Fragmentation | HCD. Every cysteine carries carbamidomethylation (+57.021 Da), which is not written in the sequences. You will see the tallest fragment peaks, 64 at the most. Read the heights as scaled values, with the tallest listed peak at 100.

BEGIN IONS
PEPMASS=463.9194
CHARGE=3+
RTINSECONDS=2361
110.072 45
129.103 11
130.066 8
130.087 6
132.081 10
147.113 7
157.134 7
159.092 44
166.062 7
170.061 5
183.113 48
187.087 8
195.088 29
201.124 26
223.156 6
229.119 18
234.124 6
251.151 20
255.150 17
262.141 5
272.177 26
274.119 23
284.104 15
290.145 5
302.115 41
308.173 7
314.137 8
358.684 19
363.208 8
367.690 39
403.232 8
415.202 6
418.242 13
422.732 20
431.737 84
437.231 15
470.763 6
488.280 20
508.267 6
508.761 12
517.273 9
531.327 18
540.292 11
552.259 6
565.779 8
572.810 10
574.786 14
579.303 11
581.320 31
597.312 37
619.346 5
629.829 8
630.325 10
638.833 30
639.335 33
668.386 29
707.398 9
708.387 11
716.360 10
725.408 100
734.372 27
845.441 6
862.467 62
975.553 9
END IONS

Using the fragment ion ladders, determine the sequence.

The 3+ precursor ion, m/z 463.9194, has neutral mass 1388.736 Da.

y ions in order from the C-terminus, measured from water plus a proton (19.018):
y1 147.113: +128.095 = K
y2 262.141: +115.028 = D
y3 418.242: +156.101 = R
y4 531.327: +113.085 = L/I
y5 668.386: +137.059 = H
y6 725.408: +57.022 = G
y7 862.467: +137.059 = H
y8 975.553: +113.086 = L/I
Taking the last y ion from MH+ leaves 414.19 = an unassigned stretch

b ladder as read from the N-terminus, with a proton (1.007) as the base:
b2 229.119: +228.112 = a gap consistent with D + L/I, or E + V, or M + P
b3 415.202: +186.083 = W

These singly charged ions give only part of the sequence: [228.112 Da]WLHGHLRDK. Any L could be I.

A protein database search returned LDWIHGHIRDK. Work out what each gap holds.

228.112 Da is LD, whose residues add up to 228.111.
Calculated mass 1388.731 Da; observed 1388.736 Da.

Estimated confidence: near certain
What each peak is: immonium H 110.072, y1-18 129.103, y1-17 130.087, y1 147.113, immonium W 159.092, int. HG 195.088, a2 201.124, int. IH-28 223.156, b2 229.119, int. IH 251.151, y2 262.141, int. DW-28 274.119, int. DW 302.115, int. IHG 308.173, y6^2 363.208, b3 415.202, y3 418.242, y7-18^2 422.732, y7^2 431.737, int. WIH 437.231, y8^2 488.280, y4 531.327, int. DWIH 552.259, y9-17^2 572.810, y9^2 581.320, y10-18^2 629.829, y10-17^2 630.325, y10^2 638.833, y10^2 isotope 639.335, y5 668.386, y6-18 707.398, y6-17 708.387, y6 725.408, y7-17 845.441, y7 862.467, y8 975.553